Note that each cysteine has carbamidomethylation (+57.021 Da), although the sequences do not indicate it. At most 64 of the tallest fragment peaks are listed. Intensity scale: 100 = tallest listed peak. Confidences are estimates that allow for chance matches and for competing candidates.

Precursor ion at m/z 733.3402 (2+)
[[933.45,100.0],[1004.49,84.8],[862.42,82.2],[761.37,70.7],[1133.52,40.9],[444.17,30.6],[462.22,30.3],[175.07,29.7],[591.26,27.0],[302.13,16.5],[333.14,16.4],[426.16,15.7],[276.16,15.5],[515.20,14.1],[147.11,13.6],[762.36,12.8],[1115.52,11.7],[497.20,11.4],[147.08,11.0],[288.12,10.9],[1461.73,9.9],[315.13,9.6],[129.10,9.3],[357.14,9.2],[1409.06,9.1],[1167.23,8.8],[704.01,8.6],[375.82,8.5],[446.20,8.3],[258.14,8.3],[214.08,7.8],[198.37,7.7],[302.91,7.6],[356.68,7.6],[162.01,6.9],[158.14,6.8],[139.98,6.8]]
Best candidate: SSGTEAATGLEGEEK
Posterior probability: 0.99
Modifications: none
Elemental formula: C58H96N16O28
Intensity explained: 74%
Bonds covered: 10 of 14
Protein: pre-rRNA 2'-O-ribose RNA methyltransferase FTSJ3 (FTSJ3, Q8IY81)
Protein positions: 598-612
Taxon: Homo sapiens
Measured neutral mass: 1464.666 Da
Peaks accounted for: 147.11 y1; 276.16 y2; 462.22 y4; 591.26 y5; 761.37 y7; 862.42 y8; 933.45 y9; 1004.49 y10; 175.07 b2; 333.14 b4; 129.10 y1-H2O; 258.14 y2-H2O; 1115.52 y11-H2O; 214.08 b3-H2O; 315.13 b4-H2O; 444.17 b5-H2O; 147.08 a2; 288.12 GTE internal; 302.13 TEA internal

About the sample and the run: Material from Homo sapiens was analysed. Sample conditions: material: colorectal tissue, microdissected cells (FFPE); clinical group: adenoma. Fragment ions were generated by HCD.